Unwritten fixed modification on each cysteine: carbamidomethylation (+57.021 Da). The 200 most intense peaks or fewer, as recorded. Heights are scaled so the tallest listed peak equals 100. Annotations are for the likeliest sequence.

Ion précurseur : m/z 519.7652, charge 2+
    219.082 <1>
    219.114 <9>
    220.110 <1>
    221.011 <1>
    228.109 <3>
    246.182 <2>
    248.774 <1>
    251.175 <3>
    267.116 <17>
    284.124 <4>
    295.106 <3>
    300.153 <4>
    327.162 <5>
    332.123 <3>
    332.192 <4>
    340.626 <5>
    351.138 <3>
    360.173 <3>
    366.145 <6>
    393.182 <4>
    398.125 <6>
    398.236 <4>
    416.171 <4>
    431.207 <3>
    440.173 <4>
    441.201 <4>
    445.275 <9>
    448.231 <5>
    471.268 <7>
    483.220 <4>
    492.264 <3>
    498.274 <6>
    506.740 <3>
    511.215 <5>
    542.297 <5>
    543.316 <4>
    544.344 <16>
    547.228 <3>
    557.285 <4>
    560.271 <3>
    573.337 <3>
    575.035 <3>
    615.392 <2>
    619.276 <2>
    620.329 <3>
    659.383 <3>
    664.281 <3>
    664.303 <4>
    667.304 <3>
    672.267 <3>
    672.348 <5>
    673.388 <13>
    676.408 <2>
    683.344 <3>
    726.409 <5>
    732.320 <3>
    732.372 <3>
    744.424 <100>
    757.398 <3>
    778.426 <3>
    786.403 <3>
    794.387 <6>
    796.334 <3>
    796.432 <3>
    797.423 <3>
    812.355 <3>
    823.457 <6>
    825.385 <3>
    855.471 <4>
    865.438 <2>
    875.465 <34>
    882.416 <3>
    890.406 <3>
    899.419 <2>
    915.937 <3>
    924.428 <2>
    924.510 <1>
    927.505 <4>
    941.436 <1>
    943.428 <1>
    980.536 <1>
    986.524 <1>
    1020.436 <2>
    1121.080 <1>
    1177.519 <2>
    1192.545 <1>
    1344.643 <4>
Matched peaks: 332.19 (y3 +QGK), 445.28 (y4 +L), 544.34 (y5 +V), 673.39 (y6 +E), 744.42 (y7 +A), 875.47 (y8 +M), 295.11 (b2 +YM), 366.15 (b3 +A), 726.41 (y7-18), 267.12 (a2), 300.15 (int(AEV)), 398.24 (int(VLQG))
Assignment: YMAEVLQGK (prob. 99%)
Modifications: none
Molecular formula: C46H75N11O14S
Intensity explained: 48%
Bond coverage: 6 of 8
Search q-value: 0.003
Taxon: Mus musculus
Measured neutral mass: 1037.516 Da
Order not fixed by the main ion series: Q7-K9

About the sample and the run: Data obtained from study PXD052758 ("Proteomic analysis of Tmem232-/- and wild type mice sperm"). Organism: Mus musculus. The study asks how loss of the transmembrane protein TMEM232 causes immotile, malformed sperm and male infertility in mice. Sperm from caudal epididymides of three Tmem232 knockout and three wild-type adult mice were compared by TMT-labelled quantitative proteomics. Experimental condition: material: sperm from caudal epididymis; time: 8 weeks old; multiplexed genotypes: Tmem232 knockout and wild type. The peptides come from proteins digested with trypsin. Acquired on timsTOF Pro. Multiply charged fragments may be listed at their singly charged m/z, since the data were charge-deconvoluted.